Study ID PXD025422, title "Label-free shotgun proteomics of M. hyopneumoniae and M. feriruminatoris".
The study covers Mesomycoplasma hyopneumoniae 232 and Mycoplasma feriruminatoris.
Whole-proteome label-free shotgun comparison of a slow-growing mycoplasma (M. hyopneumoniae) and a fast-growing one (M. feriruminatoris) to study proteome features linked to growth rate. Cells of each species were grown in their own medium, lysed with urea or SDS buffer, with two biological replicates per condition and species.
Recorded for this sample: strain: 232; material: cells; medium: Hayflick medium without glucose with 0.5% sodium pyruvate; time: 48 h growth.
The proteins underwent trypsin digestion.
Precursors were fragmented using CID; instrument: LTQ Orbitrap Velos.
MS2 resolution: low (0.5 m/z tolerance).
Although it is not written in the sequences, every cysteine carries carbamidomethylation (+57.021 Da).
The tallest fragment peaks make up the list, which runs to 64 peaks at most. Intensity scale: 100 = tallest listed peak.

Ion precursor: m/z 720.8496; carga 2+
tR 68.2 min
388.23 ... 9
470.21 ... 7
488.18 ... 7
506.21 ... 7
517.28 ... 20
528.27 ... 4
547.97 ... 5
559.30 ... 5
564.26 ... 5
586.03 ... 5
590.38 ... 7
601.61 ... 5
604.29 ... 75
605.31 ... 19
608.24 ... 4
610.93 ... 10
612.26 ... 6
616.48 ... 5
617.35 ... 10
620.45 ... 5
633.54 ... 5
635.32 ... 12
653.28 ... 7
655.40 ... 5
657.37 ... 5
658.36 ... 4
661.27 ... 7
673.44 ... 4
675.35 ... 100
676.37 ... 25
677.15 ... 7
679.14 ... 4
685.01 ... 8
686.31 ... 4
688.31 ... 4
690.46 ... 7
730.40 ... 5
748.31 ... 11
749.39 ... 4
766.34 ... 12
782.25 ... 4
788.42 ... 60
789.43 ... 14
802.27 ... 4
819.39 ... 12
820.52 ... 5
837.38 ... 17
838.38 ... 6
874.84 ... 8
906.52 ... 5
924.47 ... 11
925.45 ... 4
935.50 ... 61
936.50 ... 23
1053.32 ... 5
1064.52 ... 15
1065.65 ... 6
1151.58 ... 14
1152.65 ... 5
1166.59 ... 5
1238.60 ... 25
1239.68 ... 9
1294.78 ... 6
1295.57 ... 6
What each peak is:
* 388.23 = y3
* 488.18 = b5-H2O
* 506.21 = b5
* 517.28 = y4
* 604.29 = y5
* 605.31 = y5 isotope
* 610.93 = y11-H2O++
* 635.32 = b6-H2O
* 653.28 = b6
* 655.40 = y12++
* 657.37 = y6-H2O
* 675.35 = y6
* 676.37 = y6 isotope
* 748.31 = b7-H2O
* 749.39 = b7-H2O isotope
* 766.34 = b7
* 788.42 = y7
* 789.43 = y7 isotope
* 819.39 = b8-H2O
* 820.52 = b8-H2O isotope
* 837.38 = b8
* 838.38 = b8 isotope
* 906.52 = b9-H2O
* 924.47 = b9
* 925.45 = b9 isotope
* 935.50 = y8
* 936.50 = y8 isotope
* 1053.32 = b10
* 1064.52 = y9
* 1065.65 = y9 isotope
* 1151.58 = y10
* 1152.65 = y10 isotope
* 1166.59 = b11
* 1238.60 = y11
* 1239.68 = y11 isotope
Rank 1: MASSEFLASEIQK - 90%
Modifications: none
Molecular formula: C62H101N15O22S
Calculated monoisotopic mass: 1439.6966 Da
Error: -8.3 ppm
Backbone bonds with an ion: 11 of 12
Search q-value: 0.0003
Protein: Probable cytosol aminopeptidase (pepA, Q600J3)
Species: Mesomycoplasma hyopneumoniae